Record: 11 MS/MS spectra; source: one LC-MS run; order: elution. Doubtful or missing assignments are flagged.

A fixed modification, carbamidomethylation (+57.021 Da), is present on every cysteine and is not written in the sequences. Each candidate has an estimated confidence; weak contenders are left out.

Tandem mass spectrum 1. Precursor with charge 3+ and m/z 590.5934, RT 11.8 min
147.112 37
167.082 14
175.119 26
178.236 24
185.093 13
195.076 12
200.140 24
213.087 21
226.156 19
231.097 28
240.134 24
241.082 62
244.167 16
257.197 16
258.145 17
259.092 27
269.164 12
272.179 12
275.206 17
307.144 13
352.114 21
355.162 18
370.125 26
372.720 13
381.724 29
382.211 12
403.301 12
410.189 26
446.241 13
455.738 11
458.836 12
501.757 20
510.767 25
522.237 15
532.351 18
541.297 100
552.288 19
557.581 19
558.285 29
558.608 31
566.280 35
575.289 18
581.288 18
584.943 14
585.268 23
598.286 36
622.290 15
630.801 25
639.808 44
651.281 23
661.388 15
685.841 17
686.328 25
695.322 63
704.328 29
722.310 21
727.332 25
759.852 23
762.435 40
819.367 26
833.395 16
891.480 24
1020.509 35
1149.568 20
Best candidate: SGSS[Phospho]PPKQTPAESQCK at M+1 55%; S[Phospho]GSSPPKQTPAESQCK at M+1 15%; SGS[Phospho]SPPKQTPAESQCK at M+1 10%; other 20%
Fragment annotation (best match):
147.112 37 y1
167.082 14 none
175.119 26 none
178.236 24 none
185.093 13 none
195.076 12 none
200.140 24 none
213.087 21 none
226.156 19 none
231.097 28 none
240.134 24 none
241.082 62 none
244.167 16 none
257.197 16 none
258.145 17 none
259.092 27 none
269.164 12 none
272.179 12 none
275.206 17 none
307.144 13 y2
352.114 21 none
355.162 18 none
370.125 26 none
372.720 13 none
381.724 29 none
382.211 12 none
403.301 12 none
410.189 26 y7(2+)
446.241 13 none
455.738 11 none
458.836 12 none
501.757 20 none
510.767 25 b11-H3PO4(2+)
522.237 15 y4
532.351 18 none
541.297 100 none
552.288 19 none
557.581 19 none
558.285 29 none
558.608 31 none
566.280 35 none
575.289 18 b12-H3PO4(2+)
581.288 18 none
584.943 14 none
585.268 23 none
598.286 36 none
622.290 15 none
630.801 25 none
639.808 44 none
651.281 23 y5
661.388 15 none
685.841 17 y12(2+)
686.328 25 none
695.322 63 none
704.328 29 none
722.310 21 y6
727.332 25 none
759.852 23 none
762.435 40 none
819.367 26 y7
833.395 16 none
891.480 24 none
1020.509 35 b11-H3PO4
1149.568 20 b12-H3PO4

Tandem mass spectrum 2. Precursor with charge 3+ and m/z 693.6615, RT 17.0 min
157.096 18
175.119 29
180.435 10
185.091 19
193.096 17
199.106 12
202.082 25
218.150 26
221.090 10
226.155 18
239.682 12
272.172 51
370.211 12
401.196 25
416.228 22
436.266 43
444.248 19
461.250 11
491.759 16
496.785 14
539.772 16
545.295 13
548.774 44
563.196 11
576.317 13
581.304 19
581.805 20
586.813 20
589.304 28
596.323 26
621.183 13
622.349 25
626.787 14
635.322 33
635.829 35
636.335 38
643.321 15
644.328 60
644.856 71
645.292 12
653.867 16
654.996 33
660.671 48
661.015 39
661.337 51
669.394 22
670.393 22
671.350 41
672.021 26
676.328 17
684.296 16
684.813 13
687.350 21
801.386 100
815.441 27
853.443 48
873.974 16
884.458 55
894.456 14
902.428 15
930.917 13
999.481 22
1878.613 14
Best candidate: SNSLRKES[Phospho]PPTPDQGAASR at M+1 95%
Fragment annotation:
157.096 18 none
175.119 29 y1
180.435 10 none
185.091 19 none
193.096 17 none
199.106 12 none
202.082 25 b2
218.150 26 none
221.090 10 none
226.155 18 none
239.682 12 none
272.172 51 none
370.211 12 none
401.196 25 y8(2+)
416.228 22 none
436.266 43 none
444.248 19 none
461.250 11 y5
491.759 16 none
496.785 14 none
539.772 16 y11-H2O(2+)
545.295 13 none
548.774 44 y11(2+)
563.196 11 none
576.317 13 none
581.304 19 none
581.805 20 none
586.813 20 none
589.304 28 y6
596.323 26 none
621.183 13 none
622.349 25 none
626.787 14 none
635.322 33 none
635.829 35 none
636.335 38 none
643.321 15 none
644.328 60 none
644.856 71 none
645.292 12 none
653.867 16 none
654.996 33 none
660.671 48 p-H3PO4(3+)
661.015 39 none
661.337 51 none
669.394 22 none
670.393 22 none
671.350 41 none
672.021 26 none
676.328 17 none
684.296 16 none
684.813 13 none
687.350 21 none
801.386 100 y8
815.441 27 b7
853.443 48 none
873.974 16 none
884.458 55 b8-H3PO4
894.456 14 none
902.428 15 y9
930.917 13 none
999.481 22 y10
1878.613 14 none

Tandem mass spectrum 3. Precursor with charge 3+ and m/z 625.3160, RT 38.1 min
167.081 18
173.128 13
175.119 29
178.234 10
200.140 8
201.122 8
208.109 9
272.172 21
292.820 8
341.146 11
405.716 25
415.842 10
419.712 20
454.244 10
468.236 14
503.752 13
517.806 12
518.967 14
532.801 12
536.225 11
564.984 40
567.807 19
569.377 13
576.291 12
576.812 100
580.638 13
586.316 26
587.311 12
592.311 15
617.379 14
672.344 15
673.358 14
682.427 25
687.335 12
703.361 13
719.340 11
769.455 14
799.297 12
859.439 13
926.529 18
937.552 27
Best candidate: RKGSDGAS[Phospho]PPASPSIIPR at M+1 90%
Fragment annotation:
167.081 18 none
173.128 13 none
175.119 29 y1
178.234 10 none
200.140 8 none
201.122 8 none
208.109 9 none
272.172 21 y2
292.820 8 none
341.146 11 none
405.716 25 none
415.842 10 none
419.712 20 b9-H3PO4(2+)
454.244 10 none
468.236 14 b10-H3PO4(2+)
503.752 13 b11-H3PO4(2+)
517.806 12 y10(2+)
518.967 14 none
532.801 12 none
536.225 11 none
564.984 40 none
567.807 19 none
569.377 13 none
576.291 12 none
576.812 100 none
580.638 13 none
586.316 26 none
587.311 12 none
592.311 15 none
617.379 14 none
672.344 15 b7
673.358 14 none
682.427 25 y6
687.335 12 none
703.361 13 none
719.340 11 none
769.455 14 y7
799.297 12 none
859.439 13 none
926.529 18 none
937.552 27 y9

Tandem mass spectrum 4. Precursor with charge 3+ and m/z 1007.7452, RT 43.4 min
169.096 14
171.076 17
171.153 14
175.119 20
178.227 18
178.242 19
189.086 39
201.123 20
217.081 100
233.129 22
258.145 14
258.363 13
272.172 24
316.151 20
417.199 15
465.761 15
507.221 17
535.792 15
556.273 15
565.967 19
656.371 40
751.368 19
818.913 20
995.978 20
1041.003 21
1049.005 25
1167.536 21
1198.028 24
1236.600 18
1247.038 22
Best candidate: unidentified

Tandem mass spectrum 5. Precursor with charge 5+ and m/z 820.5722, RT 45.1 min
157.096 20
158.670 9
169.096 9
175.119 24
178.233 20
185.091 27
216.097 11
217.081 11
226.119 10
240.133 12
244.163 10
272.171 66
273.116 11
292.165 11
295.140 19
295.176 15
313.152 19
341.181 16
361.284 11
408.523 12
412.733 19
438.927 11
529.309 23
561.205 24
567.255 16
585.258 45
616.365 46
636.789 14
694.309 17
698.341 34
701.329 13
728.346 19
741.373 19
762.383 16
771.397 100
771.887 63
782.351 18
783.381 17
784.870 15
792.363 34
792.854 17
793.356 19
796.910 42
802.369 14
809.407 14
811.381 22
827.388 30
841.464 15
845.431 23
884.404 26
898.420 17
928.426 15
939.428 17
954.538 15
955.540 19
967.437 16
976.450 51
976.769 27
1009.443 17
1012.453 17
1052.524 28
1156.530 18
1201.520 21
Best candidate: SPGASGQLEASSPSQGSVEYKPSPSPVDAGDS[Phospho]DHEGHIPR at M+2 90%
Fragment annotation:
157.096 20 a2
158.670 9 none
169.096 9 none
175.119 24 y1
178.233 20 none
185.091 27 b2
216.097 11 int(SQ)
217.081 11 none
226.119 10 int(PGA)
240.133 12 none
244.163 10 none
272.171 66 y2
273.116 11 int(SGQ)
292.165 11 int(YK)
295.140 19 b4-H2O
295.176 15 none
313.152 19 b4
341.181 16 none
361.284 11 none
408.523 12 none
412.733 19 none
438.927 11 none
529.309 23 none
561.205 24 none
567.255 16 b7-H2O
585.258 45 b7
616.365 46 none
636.789 14 y12-H3PO4(2+)
694.309 17 y13-H3PO4(2+)
698.341 34 b8
701.329 13 none
728.346 19 none
741.373 19 none
762.383 16 none
771.397 100 none
771.887 63 none
782.351 18 none
783.381 17 none
784.870 15 none
792.363 34 y15-H3PO4(2+)
792.854 17 none
793.356 19 none
796.910 42 none
802.369 14 none
809.407 14 none
811.381 22 none
827.388 30 b9
841.464 15 none
845.431 23 y7
884.404 26 y17-H3PO4(2+)
898.420 17 b10
928.426 15 none
939.428 17 none
954.538 15 none
955.540 19 none
967.437 16 b11-H2O
976.450 51 y19-H3PO4(2+)
976.769 27 y27(3+)
1009.443 17 none
1012.453 17 none
1052.524 28 none
1156.530 18 b24-NH3(2+)
1201.520 21 y11-H3PO4

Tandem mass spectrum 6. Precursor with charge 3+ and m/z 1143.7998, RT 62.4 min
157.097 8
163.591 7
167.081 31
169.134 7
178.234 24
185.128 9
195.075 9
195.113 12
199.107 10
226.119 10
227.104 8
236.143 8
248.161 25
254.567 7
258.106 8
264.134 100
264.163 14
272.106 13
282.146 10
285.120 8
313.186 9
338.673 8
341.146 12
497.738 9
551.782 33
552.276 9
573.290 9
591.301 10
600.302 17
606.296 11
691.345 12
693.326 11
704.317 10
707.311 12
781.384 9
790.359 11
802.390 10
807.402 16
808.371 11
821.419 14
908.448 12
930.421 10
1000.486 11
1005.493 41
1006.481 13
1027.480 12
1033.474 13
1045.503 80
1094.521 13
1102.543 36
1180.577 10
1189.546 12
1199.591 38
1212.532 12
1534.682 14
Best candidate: AIQAGCS[Phospho]QEEDSVSLQS[Phospho]LS[Phospho]PPPSTGSLSNSR 20%; AIQAGCS[Phospho]QEEDSVS[Phospho]LQSLS[Phospho]PPPSTGSLSNSR 10%; AIQAGCS[Phospho]QEEDS[Phospho]VSLQSLS[Phospho]PPPSTGSLSNSR 10%; AIQAGCSQEEDS[Phospho]VSLQS[Phospho]LS[Phospho]PPPSTGSLSNSR 10%; other 50%
Fragment annotation (best match):
157.097 8 none
163.591 7 none
167.081 31 none
169.134 7 none
178.234 24 none
185.128 9 b2
195.075 9 none
195.113 12 none
199.107 10 none
226.119 10 none
227.104 8 none
236.143 8 none
248.161 25 none
254.567 7 none
258.106 8 none
264.134 100 int(PPS-H2O)
264.163 14 none
272.106 13 none
282.146 10 int(PPS)
285.120 8 none
313.186 9 b3
338.673 8 none
341.146 12 none
497.738 9 none
551.782 33 y11(2+)
552.276 9 none
573.290 9 none
591.301 10 y12-H2O(2+)
600.302 17 y12(2+)
606.296 11 none
691.345 12 y14-H3PO4(2+)
693.326 11 none
704.317 10 none
707.311 12 none
781.384 9 none
790.359 11 none
802.390 10 none
807.402 16 none
808.371 11 none
821.419 14 y8
908.448 12 y9
930.421 10 none
1000.486 11 none
1005.493 41 y10
1006.481 13 none
1027.480 12 none
1033.474 13 none
1045.503 80 none
1094.521 13 none
1102.543 36 y11
1180.577 10 none
1189.546 12 none
1199.591 38 y12
1212.532 12 none
1534.682 14 none

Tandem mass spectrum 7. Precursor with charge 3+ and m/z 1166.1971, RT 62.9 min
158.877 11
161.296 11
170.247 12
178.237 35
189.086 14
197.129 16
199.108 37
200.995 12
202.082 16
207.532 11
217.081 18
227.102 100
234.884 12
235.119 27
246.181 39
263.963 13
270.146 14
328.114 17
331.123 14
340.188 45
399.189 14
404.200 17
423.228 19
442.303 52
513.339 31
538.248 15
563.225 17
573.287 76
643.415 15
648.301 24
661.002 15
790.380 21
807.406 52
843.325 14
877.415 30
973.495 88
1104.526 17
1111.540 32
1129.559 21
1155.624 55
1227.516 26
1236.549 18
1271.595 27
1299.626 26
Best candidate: SEPELTTVAEVDESN[Deamidated]GEEKS[Phospho]EPVSETEAPVVK 40%; SEPELTTVAEVDESNGEEKS[Phospho]EPVSETEAPVVK at M+1 15%; other 45%
Fragment annotation (best match):
158.877 11 none
161.296 11 none
170.247 12 none
178.237 35 none
189.086 14 a2
197.129 16 none
199.108 37 none
200.995 12 none
202.082 16 none
207.532 11 none
217.081 18 b2
227.102 100 none
234.884 12 none
235.119 27 none
246.181 39 y2
263.963 13 none
270.146 14 none
328.114 17 none
331.123 14 none
340.188 45 int(PEL)
399.189 14 int(TEAP)
404.200 17 none
423.228 19 none
442.303 52 y4
513.339 31 y5
538.248 15 b5-H2O
563.225 17 none
573.287 76 none
643.415 15 none
648.301 24 none
661.002 15 none
790.380 21 y14(2+)
807.406 52 none
843.325 14 none
877.415 30 none
973.495 88 none
1104.526 17 none
1111.540 32 none
1129.559 21 none
1155.624 55 y11
1227.516 26 none
1236.549 18 none
1271.595 27 b12
1299.626 26 none

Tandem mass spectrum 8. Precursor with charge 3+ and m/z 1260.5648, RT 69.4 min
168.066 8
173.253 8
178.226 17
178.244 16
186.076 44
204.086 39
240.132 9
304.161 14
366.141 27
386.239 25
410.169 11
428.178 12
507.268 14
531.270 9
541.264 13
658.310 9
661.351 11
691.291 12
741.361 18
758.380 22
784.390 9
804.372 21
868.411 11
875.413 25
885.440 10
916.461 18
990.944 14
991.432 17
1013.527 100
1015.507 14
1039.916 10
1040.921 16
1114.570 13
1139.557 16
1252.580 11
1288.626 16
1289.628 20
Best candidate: no confident match

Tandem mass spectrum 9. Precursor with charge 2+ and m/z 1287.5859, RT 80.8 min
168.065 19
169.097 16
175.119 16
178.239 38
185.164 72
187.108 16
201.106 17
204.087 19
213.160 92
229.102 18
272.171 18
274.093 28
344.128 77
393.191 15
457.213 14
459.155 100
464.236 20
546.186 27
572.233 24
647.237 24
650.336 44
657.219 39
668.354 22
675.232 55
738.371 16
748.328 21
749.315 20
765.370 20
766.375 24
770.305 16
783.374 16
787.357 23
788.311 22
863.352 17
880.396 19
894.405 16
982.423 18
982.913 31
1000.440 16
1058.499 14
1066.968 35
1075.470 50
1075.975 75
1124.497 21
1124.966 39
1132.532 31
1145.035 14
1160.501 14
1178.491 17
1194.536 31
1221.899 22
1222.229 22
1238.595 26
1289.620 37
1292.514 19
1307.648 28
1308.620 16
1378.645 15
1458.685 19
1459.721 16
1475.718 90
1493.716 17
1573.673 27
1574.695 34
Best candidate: LVLPMDDSEPALNSLDDTRHS[Phospho]PA at M+1 85%; LVLPMDDSEPALNSLDDT[Phospho]RHSPA at M+1 10%
Fragment annotation (best match):
168.065 19 none
169.097 16 y2-H2O
175.119 16 none
178.239 38 none
185.164 72 a2
187.108 16 y2
201.106 17 none
204.087 19 none
213.160 92 b2
229.102 18 none
272.171 18 none
274.093 28 none
344.128 77 int(PMD)
393.191 15 y4-H3PO4
457.213 14 int(LPMD)
459.155 100 int(PMDD)
464.236 20 none
546.186 27 int(PMDDS)
572.233 24 none
647.237 24 none
650.336 44 y6-H3PO4
657.219 39 none
668.354 22 none
675.232 55 int(PMDDSE)
738.371 16 y14-H3PO4(2+)
748.328 21 y6
749.315 20 none
765.370 20 y7-H3PO4
766.375 24 b7-H2O
770.305 16 none
783.374 16 none
787.357 23 y14(2+)
788.311 22 none
863.352 17 y7
880.396 19 y8-H3PO4
894.405 16 none
982.423 18 none
982.913 31 none
1000.440 16 none
1058.499 14 none
1066.968 35 none
1075.470 50 y20-H3PO4(2+)
1075.975 75 y20-H3PO4(2+) M+1
1124.497 21 none
1124.966 39 none
1132.532 31 none
1145.035 14 b21-H3PO4(2+)
1160.501 14 none
1178.491 17 y10
1194.536 31 y11-H3PO4
1221.899 22 none
1222.229 22 none
1238.595 26 none
1289.620 37 none
1292.514 19 y11
1307.648 28 y12-H3PO4
1308.620 16 none
1378.645 15 b13-NH3
1458.685 19 none
1459.721 16 none
1475.718 90 y14-H3PO4
1493.716 17 none
1573.673 27 y14
1574.695 34 none

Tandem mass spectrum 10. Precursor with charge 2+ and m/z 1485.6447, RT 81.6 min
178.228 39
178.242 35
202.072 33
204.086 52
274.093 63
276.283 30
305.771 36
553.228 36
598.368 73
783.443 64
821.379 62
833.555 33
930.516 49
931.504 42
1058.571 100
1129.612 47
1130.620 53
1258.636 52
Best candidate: PMRS[Phospho]DSENGEEEEAAEAGAFNAPVINR 30%; PMRSDS[Phospho]ENGEEEEAAEAGAFNAPVINR 30%; other 40%
Fragment annotation (best match):
178.228 39 none
178.242 35 none
202.072 33 none
204.086 52 none
274.093 63 none
276.283 30 none
305.771 36 none
553.228 36 none
598.368 73 y5
783.443 64 y7
821.379 62 none
833.555 33 none
930.516 49 y8
931.504 42 none
1058.571 100 y10
1129.612 47 y11
1130.620 53 y11 M+1
1258.636 52 y12

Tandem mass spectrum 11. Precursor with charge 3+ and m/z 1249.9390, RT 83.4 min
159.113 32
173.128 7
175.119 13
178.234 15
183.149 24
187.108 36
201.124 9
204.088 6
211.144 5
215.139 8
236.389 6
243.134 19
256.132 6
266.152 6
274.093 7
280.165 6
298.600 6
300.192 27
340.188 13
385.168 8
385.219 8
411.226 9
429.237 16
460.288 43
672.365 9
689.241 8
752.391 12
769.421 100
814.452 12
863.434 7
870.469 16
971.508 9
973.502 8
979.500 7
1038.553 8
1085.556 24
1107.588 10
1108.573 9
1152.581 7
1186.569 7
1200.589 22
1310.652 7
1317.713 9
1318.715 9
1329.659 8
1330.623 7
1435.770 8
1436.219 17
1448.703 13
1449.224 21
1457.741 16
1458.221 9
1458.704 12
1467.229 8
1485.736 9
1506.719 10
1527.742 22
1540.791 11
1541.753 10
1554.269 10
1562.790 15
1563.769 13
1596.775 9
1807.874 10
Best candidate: SVIEPLPVT[Phospho]PTRDVAT[Phospho]SPISPTEN[Deamidated]NTTPPDALTR 75%; other 25%
Fragment annotation:
159.113 32 a2
173.128 7 int(IS-CO)
175.119 13 y1
178.234 15 none
183.149 24 int(PL-CO)
187.108 36 b2
201.124 9 int(IS)
204.088 6 none
211.144 5 int(PL)
215.139 8 int(LT)
236.389 6 none
243.134 19 int(IE)
256.132 6 none
266.152 6 none
274.093 7 none
280.165 6 none
298.600 6 none
300.192 27 b3
340.188 13 int(IEP)
385.168 8 none
385.219 8 none
411.226 9 b4-H2O
429.237 16 b4
460.288 43 y4
672.365 9 y6
689.241 8 none
752.391 12 y7-NH3
769.421 100 y7
814.452 12 none
863.434 7 none
870.469 16 y8
971.508 9 y9
973.502 8 none
979.500 7 none
1038.553 8 none
1085.556 24 y10
1107.588 10 none
1108.573 9 none
1152.581 7 none
1186.569 7 none
1200.589 22 y11
1310.652 7 none
1317.713 9 none
1318.715 9 none
1329.659 8 none
1330.623 7 none
1435.770 8 none
1436.219 17 none
1448.703 13 none
1449.224 21 none
1457.741 16 a13
1458.221 9 none
1458.704 12 none
1467.229 8 none
1485.736 9 b13
1506.719 10 none
1527.742 22 y14
1540.791 11 none
1541.753 10 none
1554.269 10 none
1562.790 15 none
1563.769 13 none
1596.775 9 none
1807.874 10 y17-NH3

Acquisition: Organism(s): Mus musculus. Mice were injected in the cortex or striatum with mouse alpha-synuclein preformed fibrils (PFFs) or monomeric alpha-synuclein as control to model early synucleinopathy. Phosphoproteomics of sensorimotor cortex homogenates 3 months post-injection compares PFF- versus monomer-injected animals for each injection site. Conditions of this sample: strain: C57; material: sensorimotor cortex homogenate; treatment: monomeric alpha-synuclein (control); time: 3 months post-injection; extract: phosphopeptide enrichment (PolyMAC). Proteolysis: trypsin. The measurements used Orbitrap Fusion Lumos as the mass spectrometer and HCD for fragmentation.